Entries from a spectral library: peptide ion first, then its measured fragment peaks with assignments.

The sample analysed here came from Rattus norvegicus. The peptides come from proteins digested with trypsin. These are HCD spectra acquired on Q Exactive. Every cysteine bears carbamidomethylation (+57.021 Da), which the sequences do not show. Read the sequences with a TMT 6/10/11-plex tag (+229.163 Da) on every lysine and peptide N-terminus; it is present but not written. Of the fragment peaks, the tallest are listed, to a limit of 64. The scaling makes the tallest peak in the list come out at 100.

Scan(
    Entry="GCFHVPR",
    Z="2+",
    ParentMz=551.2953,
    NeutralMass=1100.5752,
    mass_to_charge=[110.0715, 112.0872, 115.0868, 116.0707, 120.0812, 140.0818, 157.1087, 158.0924, 175.1190, 186.1525, 188.1598, 209.1396, 212.1394, 230.1702, 238.2668, 245.1808, 255.1450, 272.1715, 287.1917, 315.2591, 343.2550, 352.1810, 354.2134, 366.1783, 371.2394, 376.2753, 400.7621, 400.8014, 400.8267, 401.0792, 401.7148, 415.7123, 419.2280, 420.7399, 447.2215, 450.2699, 486.7778, 487.2801, 505.7914, 508.2976, 519.2787, 519.3140, 566.2964, 574.2222, 576.2348, 577.2288, 594.2904, 645.2983, 647.3061, 655.3672, 672.2894, 673.2922, 675.3013, 676.2995, 703.3538, 731.3494, 802.4227, 815.4006, 830.4175, 872.4183, 943.4538, 944.4552, 946.4650, 947.4644],
    rel_int=[68.24, 7.88, 15.77, 2.86, 6.67, 20.86, 2.96, 16.75, 45.24, 5.55, 3.69, 3.07, 18.22, 44.37, 5.22, 8.30, 55.74, 65.09, 8.92, 10.21, 2.83, 100.00, 3.41, 56.67, 5.77, 6.58, 7.67, 7.95, 6.16, 3.23, 2.74, 3.67, 7.54, 3.23, 29.03, 2.79, 7.23, 36.77, 7.33, 12.68, 9.54, 4.98, 25.34, 3.53, 5.51, 4.86, 68.98, 7.24, 7.05, 9.61, 3.07, 11.99, 7.81, 9.34, 39.92, 97.07, 17.69, 3.73, 26.70, 12.56, 28.07, 52.17, 36.15, 46.11],
    ann=["Imm-H", "Imm-R-NH3", "", "", "Imm-F", "", "y1-H2O", "y1-NH3", "y1", "", "", "", "", "intact tag", "", "", "y2-NH3", "y2", "b1", "", "", "", "y3-NH3", "b4^2+", "y3", "", "", "", "", "", "", "b5^2+", "a2", "", "b2", "", "", "", "", "y4", "", "", "a3", "", "", "", "b3", "", "", "y5", "", "", "", "", "a4", "b4", "a5", "y6", "b5", "", "", "", "", ""]
)
Assignment confidence: 99%

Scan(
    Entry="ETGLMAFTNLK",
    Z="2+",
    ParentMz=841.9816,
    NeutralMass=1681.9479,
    mass_to_charge=[120.0810, 173.1495, 175.1563, 176.1597, 186.1531, 188.1596, 229.1662, 230.1701, 248.1805, 272.1603, 302.1525, 313.2437, 331.2177, 359.2126, 376.2755, 416.2344, 432.2653, 460.2603, 473.2566, 489.2869, 489.3596, 499.2711, 517.2820, 569.3497, 586.3757, 602.3705, 603.4038, 630.3655, 686.4378, 693.3922, 704.4500, 733.4114, 761.4059, 804.4476, 819.4700, 819.9681, 832.4433, 832.9760, 833.4645, 851.5180, 922.5554, 951.5162, 979.5114, 1036.5507, 1053.5956, 1062.5491, 1080.5593, 1166.5958, 1166.6815, 1176.5929, 1194.6025, 1223.7025, 1279.6920, 1307.6866, 1324.7482, 1325.7303, 1436.7672, 1453.7904, 1507.8093, 1510.8193, 1524.8285, 1525.8290, 1527.8375, 1528.8367],
    rel_int=[6.04, 5.53, 2.95, 5.50, 4.02, 8.22, 2.20, 100.00, 2.33, 3.52, 2.14, 2.67, 24.96, 49.32, 52.63, 3.46, 8.49, 19.48, 2.98, 2.53, 22.56, 2.24, 36.65, 1.93, 3.49, 27.63, 22.50, 53.64, 1.94, 2.10, 30.49, 7.62, 51.57, 5.28, 1.91, 9.93, 47.16, 12.32, 15.50, 28.09, 28.09, 7.30, 23.31, 4.35, 20.26, 4.38, 11.19, 2.18, 3.01, 3.89, 17.15, 11.00, 2.25, 10.31, 15.76, 5.24, 1.95, 8.63, 5.92, 4.89, 16.17, 30.08, 19.18, 21.78],
    ann=["Imm-F", "", "", "", "", "", "", "intact tag", "", "internal TGL", "internal GLM", "", "a1", "b1", "y1", "", "a2", "b2", "", "a3", "y2", "b3-H2O", "b3", "", "y3-NH3", "a4", "y3", "b4", "y4-H2O", "", "y4", "a5", "b5", "a6", "", "", "b6", "p-H2O^2+", "p-NH3^2+", "y5", "y6", "a7", "b7", "", "y7", "b8-H2O", "b8", "", "y8", "b9-H2O", "b9", "y9", "a10", "b10", "y10", "", "", "", "", "", "", "", "", ""]
)
Assignment confidence: 99%

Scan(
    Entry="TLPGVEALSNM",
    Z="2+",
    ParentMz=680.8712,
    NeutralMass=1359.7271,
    mass_to_charge=[102.0548, 104.0526, 119.9104, 150.0580, 151.5826, 157.0600, 178.2301, 182.0446, 183.1119, 184.0429, 185.1282, 197.9827, 201.0858, 202.0819, 205.0629, 229.1179, 230.0469, 230.1698, 240.0976, 247.0739, 264.1009, 288.0992, 311.1147, 331.2169, 334.1068, 335.2267, 339.1987, 349.2249, 383.1925, 413.7476, 416.3058, 426.2884, 444.3012, 597.3737, 598.3752, 640.2621, 669.4478, 697.4434, 741.1378, 798.4918, 804.7189, 826.4839, 852.4709, 869.5220, 897.5232, 1010.6080, 1282.5999],
    rel_int=[23.77, 3.69, 1.82, 5.32, 2.57, 3.82, 65.87, 3.39, 2.79, 2.60, 4.77, 2.50, 2.97, 18.31, 3.45, 3.41, 3.26, 12.76, 10.75, 14.09, 11.57, 2.69, 3.02, 28.44, 3.37, 9.19, 3.01, 14.65, 11.49, 21.73, 14.07, 2.96, 70.51, 4.85, 97.61, 3.11, 32.98, 83.84, 3.23, 9.60, 3.12, 100.00, 3.01, 11.23, 78.22, 12.61, 3.32],
    ann=["Imm-E", "Imm-M", "", "y1", "", "", "", "", "", "", "internal AL", "", "internal EA", "internal SN", "", "internal VE", "", "intact tag", "", "y2-NH3", "y2", "", "", "b1", "y3-NH3", "", "", "", "internal PGVE", "", "a2", "b2-H2O", "b2", "", "b4", "", "a5", "b5", "", "a6", "", "b6", "", "a7", "b7", "b8", ""]
)
Assignment confidence: 99%

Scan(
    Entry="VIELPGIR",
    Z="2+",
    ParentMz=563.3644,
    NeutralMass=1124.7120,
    mass_to_charge=[102.0550, 106.3373, 107.8419, 107.9526, 110.0716, 110.8560, 112.0871, 115.0867, 116.0709, 155.0814, 156.1139, 158.0926, 167.2542, 173.1496, 175.1189, 186.1527, 230.1701, 238.8181, 240.1704, 243.1342, 255.1451, 268.1651, 271.1768, 285.1921, 288.2029, 293.1582, 301.2435, 328.2535, 329.2383, 342.2002, 382.2461, 399.6811, 399.7160, 399.9545, 399.9845, 400.0117, 400.0331, 400.2663, 414.3289, 425.2505, 442.1111, 442.2774, 442.3222, 538.3339, 543.3702, 548.3525, 554.3594, 555.3610, 571.3647, 656.4528, 684.4005, 684.4487, 781.5023, 797.4866, 838.5236, 889.8994, 896.5573, 951.6058, 953.5771, 968.5914, 969.5959, 970.6022, 971.5004, 971.6002],
    rel_int=[2.24, 2.03, 2.53, 2.89, 7.50, 1.93, 7.87, 4.71, 10.88, 21.10, 2.42, 12.95, 2.08, 12.96, 93.65, 4.17, 89.61, 2.68, 4.51, 4.36, 2.26, 14.32, 3.72, 9.92, 3.85, 2.06, 37.78, 2.19, 47.59, 1.92, 4.15, 2.15, 2.19, 5.43, 12.43, 6.21, 3.22, 3.47, 2.21, 53.18, 1.99, 31.96, 19.61, 7.24, 11.77, 2.12, 3.95, 49.90, 100.00, 9.33, 10.77, 67.80, 2.58, 41.76, 37.75, 2.12, 15.10, 3.42, 20.00, 10.85, 14.85, 59.43, 3.72, 99.81],
    ann=["Imm-E", "", "", "", "", "", "Imm-R-NH3", "", "", "internal PG", "", "y1-NH3", "", "", "y1", "", "intact tag", "", "", "internal IE", "", "internal LPG", "y2-NH3", "", "y2", "", "a1", "", "b1", "", "", "", "", "", "", "", "", "", "a2", "y4-NH3", "", "y4", "b2", "y5-NH3", "a3", "", "p-H2O^2+", "y5", "b3", "a4", "y6", "b4", "b5", "y7", "b6", "", "", "b7", "", "", "", "", "", ""]
)
Assignment confidence: 99%

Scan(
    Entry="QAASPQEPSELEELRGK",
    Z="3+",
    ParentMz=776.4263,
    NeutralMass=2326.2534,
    mass_to_charge=[101.0713, 102.0554, 115.0868, 173.1496, 185.0920, 186.1529, 226.1185, 230.1701, 247.1967, 296.1239, 314.1345, 330.2337, 344.2127, 351.7446, 355.1610, 358.2286, 376.2754, 401.2705, 416.2663, 429.2657, 433.2969, 472.3078, 500.3028, 537.3292, 559.3409, 569.3246, 572.3713, 587.3347, 685.3862, 685.4556, 693.8925, 694.3940, 702.4808, 758.9155, 766.7551, 770.7553, 812.4461, 814.4990, 870.9697, 871.4708, 913.4934, 914.4888, 914.9870, 941.4886, 944.5430, 950.5056, 985.5189, 986.0217, 1050.0540, 1073.6522, 1074.6525, 1077.5608, 1078.5649, 1085.5702, 1086.0721, 1087.0759, 1232.6602, 1369.7587, 1370.7581, 1386.7783, 1387.7808, 1516.8245, 1586.8174, 1741.9369],
    rel_int=[8.27, 6.68, 18.38, 13.36, 9.52, 9.28, 34.57, 96.18, 7.69, 9.96, 11.80, 32.60, 6.58, 33.11, 27.37, 73.07, 10.74, 11.82, 14.53, 53.68, 37.52, 9.30, 66.22, 20.52, 10.74, 13.76, 12.72, 100.00, 6.44, 10.12, 50.76, 75.77, 8.30, 8.47, 6.84, 20.39, 19.98, 8.21, 26.03, 87.91, 9.72, 14.24, 34.23, 42.24, 7.36, 23.43, 12.35, 37.89, 7.77, 7.29, 7.36, 10.46, 14.46, 11.99, 36.12, 53.51, 9.20, 7.39, 9.65, 36.23, 49.58, 8.58, 7.27, 20.91],
    ann=["Imm-Q", "Imm-E", "", "", "internal SP", "", "internal PQ", "intact tag", "", "internal EPS-H2O", "internal EPS", "a1", "", "y4^2+", "internal PQE", "b1", "y1", "a2", "y5^2+", "b2", "y2", "a3", "b3", "y7^2+", "a4", "b4-H2O", "y3-NH3", "b4", "y10-NH3^2+", "y4-NH3", "y10^2+", "y10^2+ isotope", "y4", "", "", "p-NH3^3+", "b6", "y5-NH3", "y13^2+", "", "a7", "y14^2+", "", "b7", "", "", "y16^2+", "", "", "y7", "y7 isotope", "", "", "", "", "", "", "y10-NH3", "y10-NH3 isotope", "y10", "y10 isotope", "", "", ""]
)
Assignment confidence: 99%